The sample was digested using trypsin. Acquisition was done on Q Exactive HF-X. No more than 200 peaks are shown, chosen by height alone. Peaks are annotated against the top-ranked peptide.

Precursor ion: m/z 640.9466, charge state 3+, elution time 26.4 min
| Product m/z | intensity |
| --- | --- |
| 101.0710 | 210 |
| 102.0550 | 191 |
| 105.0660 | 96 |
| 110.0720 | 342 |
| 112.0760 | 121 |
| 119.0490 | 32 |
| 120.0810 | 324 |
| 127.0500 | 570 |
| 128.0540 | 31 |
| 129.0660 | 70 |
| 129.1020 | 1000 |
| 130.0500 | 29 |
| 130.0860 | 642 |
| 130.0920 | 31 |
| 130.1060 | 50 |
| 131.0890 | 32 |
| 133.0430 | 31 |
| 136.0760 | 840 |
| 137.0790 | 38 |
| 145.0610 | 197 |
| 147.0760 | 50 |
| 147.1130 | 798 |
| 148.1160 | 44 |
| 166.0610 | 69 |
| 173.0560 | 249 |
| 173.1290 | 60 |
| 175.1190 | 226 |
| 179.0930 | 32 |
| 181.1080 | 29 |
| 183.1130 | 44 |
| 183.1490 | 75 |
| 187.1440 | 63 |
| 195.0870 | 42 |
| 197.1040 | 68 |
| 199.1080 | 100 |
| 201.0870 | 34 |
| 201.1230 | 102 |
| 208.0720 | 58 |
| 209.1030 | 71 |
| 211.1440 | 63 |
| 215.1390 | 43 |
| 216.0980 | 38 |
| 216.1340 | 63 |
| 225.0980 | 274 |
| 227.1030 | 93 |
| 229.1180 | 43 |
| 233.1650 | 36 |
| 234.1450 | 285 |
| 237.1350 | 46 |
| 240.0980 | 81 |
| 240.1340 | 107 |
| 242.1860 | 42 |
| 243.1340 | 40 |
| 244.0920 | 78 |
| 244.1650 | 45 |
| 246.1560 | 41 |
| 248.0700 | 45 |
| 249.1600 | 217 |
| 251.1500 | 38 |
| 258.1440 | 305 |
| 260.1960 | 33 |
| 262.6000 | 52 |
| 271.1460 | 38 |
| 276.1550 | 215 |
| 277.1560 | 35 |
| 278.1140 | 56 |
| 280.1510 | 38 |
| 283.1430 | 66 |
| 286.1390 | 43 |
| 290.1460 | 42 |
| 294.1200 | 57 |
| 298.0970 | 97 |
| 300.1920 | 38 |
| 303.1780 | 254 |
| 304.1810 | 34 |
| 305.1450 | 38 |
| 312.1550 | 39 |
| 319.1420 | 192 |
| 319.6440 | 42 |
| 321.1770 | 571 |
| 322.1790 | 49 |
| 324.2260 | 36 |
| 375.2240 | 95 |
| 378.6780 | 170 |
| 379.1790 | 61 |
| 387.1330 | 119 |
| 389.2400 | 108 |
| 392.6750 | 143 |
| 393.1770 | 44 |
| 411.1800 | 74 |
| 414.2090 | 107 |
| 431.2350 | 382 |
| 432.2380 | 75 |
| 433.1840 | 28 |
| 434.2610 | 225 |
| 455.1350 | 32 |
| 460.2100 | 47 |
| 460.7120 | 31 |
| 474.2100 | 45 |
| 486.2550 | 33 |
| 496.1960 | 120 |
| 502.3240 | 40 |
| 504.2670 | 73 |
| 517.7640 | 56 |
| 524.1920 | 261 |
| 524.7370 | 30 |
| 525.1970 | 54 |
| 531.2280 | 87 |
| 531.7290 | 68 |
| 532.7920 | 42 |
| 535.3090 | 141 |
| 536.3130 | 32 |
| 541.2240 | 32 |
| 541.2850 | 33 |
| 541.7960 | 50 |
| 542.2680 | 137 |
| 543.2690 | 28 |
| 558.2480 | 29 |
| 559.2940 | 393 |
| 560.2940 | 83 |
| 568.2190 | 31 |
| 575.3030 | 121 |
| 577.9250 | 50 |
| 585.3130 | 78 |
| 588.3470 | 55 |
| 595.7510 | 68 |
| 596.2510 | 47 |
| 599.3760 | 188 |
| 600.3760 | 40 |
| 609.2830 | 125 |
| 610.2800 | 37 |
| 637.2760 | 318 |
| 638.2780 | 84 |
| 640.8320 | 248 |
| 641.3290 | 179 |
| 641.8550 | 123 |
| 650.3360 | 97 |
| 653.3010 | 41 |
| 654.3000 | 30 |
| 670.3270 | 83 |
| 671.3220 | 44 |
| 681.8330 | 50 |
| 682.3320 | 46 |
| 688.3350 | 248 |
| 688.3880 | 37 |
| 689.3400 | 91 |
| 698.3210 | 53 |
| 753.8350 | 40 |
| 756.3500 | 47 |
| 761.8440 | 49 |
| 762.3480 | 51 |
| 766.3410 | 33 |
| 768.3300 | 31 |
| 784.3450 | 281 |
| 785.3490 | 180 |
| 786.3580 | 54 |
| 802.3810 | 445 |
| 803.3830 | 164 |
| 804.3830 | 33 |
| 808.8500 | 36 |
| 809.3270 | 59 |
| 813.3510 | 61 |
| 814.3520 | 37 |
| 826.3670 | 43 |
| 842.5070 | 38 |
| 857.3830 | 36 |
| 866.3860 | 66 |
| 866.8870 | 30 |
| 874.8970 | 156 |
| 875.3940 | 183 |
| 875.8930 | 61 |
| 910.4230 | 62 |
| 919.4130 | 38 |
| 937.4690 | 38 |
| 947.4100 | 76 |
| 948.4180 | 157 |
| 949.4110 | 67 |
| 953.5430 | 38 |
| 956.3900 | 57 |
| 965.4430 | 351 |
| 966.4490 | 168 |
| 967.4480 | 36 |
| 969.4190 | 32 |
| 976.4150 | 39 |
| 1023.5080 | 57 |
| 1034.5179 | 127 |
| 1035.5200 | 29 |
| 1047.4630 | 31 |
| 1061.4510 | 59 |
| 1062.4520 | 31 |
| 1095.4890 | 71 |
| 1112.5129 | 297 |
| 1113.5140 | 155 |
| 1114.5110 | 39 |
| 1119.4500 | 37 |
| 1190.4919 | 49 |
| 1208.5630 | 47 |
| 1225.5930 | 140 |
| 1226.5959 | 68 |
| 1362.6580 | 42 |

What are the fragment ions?
175.1190 is y1 +R; 246.1560 is y2 +A; 303.1780 is y3 +G; 431.2350 is y4 +Q; 559.2940 is y5 +Q; 280.1510 is y5(2+); 688.3350 is y6 +E; 802.3810 is y7 +N; 965.4430 is y8 +Y; 1112.5129 is y9 +F; 1225.5930 is y10 +L; 1362.6580 is y11 +H; 681.8330 is y11(2+); 761.8440 is y12(2+) +C(cam); 826.3670 is y13(2+) +E; 874.8970 is y14(2+) +P; 173.0560 is b2 +GD; 809.3270 is b7; 956.3900 is b8 +F; 1119.4500 is b9 +Y; 414.2090 is y4-17; 542.2680 is y5-17; 670.3270 is y6-18; 671.3220 is y6-17; 948.4180 is y8-17; 1095.4890 is y9-17; 1208.5630 is y10-17; 866.3860 is y14-17(2+); 145.0610 is a2; 387.1330 is int PEC(cam); 411.1800 is int C(cam)HL; 524.1920 is int PEC(cam)H; 558.2480 is int C(cam)HLF; 637.2760 is int PEC(cam)HL; 784.3450 is int PEC(cam)HLF; 101.0710 is immonium Q; 102.0550 is immonium E; 110.0720 is immonium H; 120.0810 is immonium F; 133.0430 is immonium C(cam); 136.0760 is immonium Y; 137.0790 is immonium Y iso1; 304.1810 is y3 iso1; 432.2380 is y4 iso1; 525.1970 is int PEC(cam)H iso1; 543.2690 is y5-17 iso1; 560.2940 is y5 iso1; 638.2780 is int PEC(cam)HL iso1; 682.3320 is y11(2+) iso1; 689.3400 is y6 iso1; 762.3480 is y12(2+) iso1; 785.3490 is int PEC(cam)HLF iso1; 786.3580 is int PEC(cam)HLF iso2; 803.3830 is y7 iso1; 804.3830 is y7 iso2; 866.8870 is y14-17(2+) iso1; 875.3940 is y14(2+) iso1; 875.8930 is y14(2+) iso2; 966.4490 is y8 iso1; 967.4480 is y8 iso2; 1113.5140 is y9 iso1; 1114.5110 is y9 iso2; 1226.5959 is y10 iso1

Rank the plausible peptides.
GDPEC(cam)HLFYNEQQGAR
Chance of being right: 99%

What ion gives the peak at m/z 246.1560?
That's y2 at m/z 246.1560, in other words the last 2 residues (AR), charge 1+.

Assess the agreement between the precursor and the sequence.
Calc. m/z 640.9480, error -2.1 ppm.

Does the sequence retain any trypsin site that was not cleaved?
There are none.

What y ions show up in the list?
y1, y2, y3, y4, y5, y6, y7, y8, y9, y10, y11, y12, y13 and y14.